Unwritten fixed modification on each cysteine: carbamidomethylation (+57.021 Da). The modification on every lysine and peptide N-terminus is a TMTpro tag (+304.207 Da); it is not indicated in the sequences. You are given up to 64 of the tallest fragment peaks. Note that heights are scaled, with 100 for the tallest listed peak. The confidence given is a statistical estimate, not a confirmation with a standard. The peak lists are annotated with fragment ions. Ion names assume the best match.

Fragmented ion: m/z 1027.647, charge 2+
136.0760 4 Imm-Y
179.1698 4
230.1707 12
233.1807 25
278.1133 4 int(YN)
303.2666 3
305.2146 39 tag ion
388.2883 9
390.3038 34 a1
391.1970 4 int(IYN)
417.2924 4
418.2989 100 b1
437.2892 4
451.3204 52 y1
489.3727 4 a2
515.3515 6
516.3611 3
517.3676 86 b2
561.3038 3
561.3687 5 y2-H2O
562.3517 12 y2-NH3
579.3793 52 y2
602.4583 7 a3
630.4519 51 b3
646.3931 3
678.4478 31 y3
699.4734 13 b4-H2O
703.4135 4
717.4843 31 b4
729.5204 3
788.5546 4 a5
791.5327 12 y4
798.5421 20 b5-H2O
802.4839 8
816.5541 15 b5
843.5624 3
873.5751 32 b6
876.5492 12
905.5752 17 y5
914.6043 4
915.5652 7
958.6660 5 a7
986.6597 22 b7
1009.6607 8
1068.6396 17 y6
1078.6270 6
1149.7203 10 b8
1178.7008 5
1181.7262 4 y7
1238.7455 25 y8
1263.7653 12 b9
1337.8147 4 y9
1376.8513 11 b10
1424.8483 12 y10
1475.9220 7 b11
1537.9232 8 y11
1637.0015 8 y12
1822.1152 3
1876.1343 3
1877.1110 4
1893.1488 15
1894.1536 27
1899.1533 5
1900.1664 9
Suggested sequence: IVISVGIYNLVQK
Match probability: 0.99
Competing matches: none close
Molecular formula: C84[13C]14H166N18[15N]4O24
Matched intensity: 79%
Cleavages seen: 12 of 12
Source protein: X-ray repair cross-complementing protein 6 (XRCC6, P12956)
Species: Homo sapiens
Measured neutral mass: 2053.279 Da

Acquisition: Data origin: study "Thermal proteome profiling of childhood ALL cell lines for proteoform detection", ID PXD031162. Organism(s): Homo sapiens. Recorded for this sample: material: cells; health: childhood B cell precursor acute lymphoblastic leukemia; extract: soluble protein after heat treatment; fraction: 56. The proteins underwent trypsin digestion. The fragmentation method was HCD, and the measurements were made on Q Exactive HF.